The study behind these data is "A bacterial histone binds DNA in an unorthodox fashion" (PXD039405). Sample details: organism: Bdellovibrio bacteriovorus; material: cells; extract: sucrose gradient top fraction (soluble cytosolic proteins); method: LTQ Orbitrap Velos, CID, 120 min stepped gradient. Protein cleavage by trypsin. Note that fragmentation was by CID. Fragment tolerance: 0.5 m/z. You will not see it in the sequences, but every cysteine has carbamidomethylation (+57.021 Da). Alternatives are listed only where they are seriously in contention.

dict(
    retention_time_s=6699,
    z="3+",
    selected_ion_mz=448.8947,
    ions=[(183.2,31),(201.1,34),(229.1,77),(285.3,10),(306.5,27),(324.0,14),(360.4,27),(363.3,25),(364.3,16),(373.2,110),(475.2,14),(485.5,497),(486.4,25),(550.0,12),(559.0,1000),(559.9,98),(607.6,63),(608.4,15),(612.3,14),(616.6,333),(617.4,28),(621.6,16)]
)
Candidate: LDFPLFHDQGR
Probability correct: 99%
Chemical formula: C62H89N17O17
Precursor error: +0.0 ppm
Backbone bonds with an ion: 5 of 10
From protein: Cytochrome c biogenesis (Thioredoxin) related protein (resA, Q6ML15)
Location: 105-115
Taxon: Bdellovibrio bacteriovorus
Residues whose order the peaks leave open: P4-F6, H7-D8, Q9-R11
What each peak is: a2+ 201.1, b2+ 229.1, y3+ 360.4, y9+++ 373.2, y8++ 485.5, y9++ 559.0, y5+ 612.3, y10++ 616.6